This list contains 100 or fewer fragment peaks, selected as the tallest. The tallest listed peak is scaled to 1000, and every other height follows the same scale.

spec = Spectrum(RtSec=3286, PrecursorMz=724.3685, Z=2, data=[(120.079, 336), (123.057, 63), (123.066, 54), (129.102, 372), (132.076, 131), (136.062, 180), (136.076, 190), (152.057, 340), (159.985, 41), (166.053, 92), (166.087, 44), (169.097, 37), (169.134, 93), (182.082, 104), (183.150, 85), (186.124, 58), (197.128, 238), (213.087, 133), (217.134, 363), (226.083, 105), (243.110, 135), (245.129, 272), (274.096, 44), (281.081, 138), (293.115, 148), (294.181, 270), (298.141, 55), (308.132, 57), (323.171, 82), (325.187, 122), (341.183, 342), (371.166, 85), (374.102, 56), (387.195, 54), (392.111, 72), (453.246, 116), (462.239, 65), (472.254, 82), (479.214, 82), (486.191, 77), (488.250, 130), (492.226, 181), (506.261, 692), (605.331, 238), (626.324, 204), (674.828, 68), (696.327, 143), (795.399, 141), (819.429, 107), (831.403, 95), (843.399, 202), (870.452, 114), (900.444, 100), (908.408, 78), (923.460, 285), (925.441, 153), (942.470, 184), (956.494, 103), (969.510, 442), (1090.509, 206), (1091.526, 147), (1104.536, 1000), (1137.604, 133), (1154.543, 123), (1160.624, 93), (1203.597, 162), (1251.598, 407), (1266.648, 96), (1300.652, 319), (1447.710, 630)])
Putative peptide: FPLNQQDVPDKF (prob. 0.99)
Mods: none | Molecular formula: C67H98N16O20 | Calculated monoisotopic mass: 1446.7143 Da | Precursor mass error: +5.6 ppm | Share of listed intensity explained: 38% | Source protein: Translation initiation factor eIF2B subunit alpha (EIF2B1, Q14232) | Protein positions: 239-250 | Species: Homo sapiens
Peak annotations: immonium F = 120.079, y1 = 166.087, a2 = 217.134, b2 = 245.129, y2 = 294.181, int. PLN = 325.187, int. PDK = 341.183, int. NQQ = 371.166, int. PLNQ = 453.246, b4 = 472.254, int. NQQD = 486.191, y4-18 = 488.250, y4 = 506.261, y5 = 605.331, int. PLNQQD = 696.327, b7 = 843.399, b8-17 = 925.441, b8 = 942.470, y9 = 1090.509, b10 = 1154.543, y10 = 1203.597, y11 = 1300.652

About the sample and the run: organism=Homo sapiens. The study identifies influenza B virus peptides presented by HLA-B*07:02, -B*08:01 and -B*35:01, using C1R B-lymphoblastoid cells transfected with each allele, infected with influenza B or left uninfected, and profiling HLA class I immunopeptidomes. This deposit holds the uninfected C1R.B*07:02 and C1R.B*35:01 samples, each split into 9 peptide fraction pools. Recorded for this sample: strain: C1R.B*35:01; material: B-lymphoblastoid cells; genotype: transfected with HLA-B*35:01; treatment: uninfected; extract: HLA class I peptides immunopurified with W6/32 antibody; fraction: pool 2. Undigested sample; no protease applied. The spectra were recorded on Q Exactive.